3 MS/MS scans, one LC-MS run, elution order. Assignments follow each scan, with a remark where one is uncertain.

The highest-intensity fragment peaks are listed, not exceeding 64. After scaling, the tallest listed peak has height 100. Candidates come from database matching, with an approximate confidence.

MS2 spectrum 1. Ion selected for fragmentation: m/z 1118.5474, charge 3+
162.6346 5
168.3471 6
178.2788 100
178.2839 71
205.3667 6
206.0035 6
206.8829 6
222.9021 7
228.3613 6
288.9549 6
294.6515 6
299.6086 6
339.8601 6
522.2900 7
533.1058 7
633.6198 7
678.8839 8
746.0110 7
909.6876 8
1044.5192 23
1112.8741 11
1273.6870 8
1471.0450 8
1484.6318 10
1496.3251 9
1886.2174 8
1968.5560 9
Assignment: no peptide assigned

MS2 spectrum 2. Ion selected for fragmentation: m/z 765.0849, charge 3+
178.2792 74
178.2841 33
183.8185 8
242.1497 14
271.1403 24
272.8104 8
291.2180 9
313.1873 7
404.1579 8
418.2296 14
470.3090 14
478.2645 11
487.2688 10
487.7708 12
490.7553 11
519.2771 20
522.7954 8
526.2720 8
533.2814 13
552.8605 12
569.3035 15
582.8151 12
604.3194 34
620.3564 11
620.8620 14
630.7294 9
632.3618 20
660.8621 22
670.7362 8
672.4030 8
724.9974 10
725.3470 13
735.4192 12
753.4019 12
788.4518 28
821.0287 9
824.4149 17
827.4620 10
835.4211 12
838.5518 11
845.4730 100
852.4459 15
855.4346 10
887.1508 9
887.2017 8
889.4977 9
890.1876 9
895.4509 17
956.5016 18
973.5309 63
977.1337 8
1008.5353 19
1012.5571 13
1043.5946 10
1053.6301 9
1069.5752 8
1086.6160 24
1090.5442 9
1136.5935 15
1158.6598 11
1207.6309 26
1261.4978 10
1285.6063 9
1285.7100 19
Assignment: not identified

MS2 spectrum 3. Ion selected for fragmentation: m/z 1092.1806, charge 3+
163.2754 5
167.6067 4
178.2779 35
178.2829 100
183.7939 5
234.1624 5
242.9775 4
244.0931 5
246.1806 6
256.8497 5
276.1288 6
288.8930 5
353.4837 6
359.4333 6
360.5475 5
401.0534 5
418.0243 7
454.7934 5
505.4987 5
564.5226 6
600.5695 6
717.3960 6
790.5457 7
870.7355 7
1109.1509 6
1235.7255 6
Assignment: unknown

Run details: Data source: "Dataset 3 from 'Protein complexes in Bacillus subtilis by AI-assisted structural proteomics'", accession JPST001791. Species of origin: Bacillus subtilis subsp. subtilis str. 168. Conditions of this sample: strain: 168; material: cells, soluble proteome; treatment: in-cell crosslinking with DSSO; extract: crosslinked peptides enriched by cation exchange and size exclusion chromatography. Proteolytic enzyme: trypsin. The spectra were recorded on Orbitrap Fusion Lumos.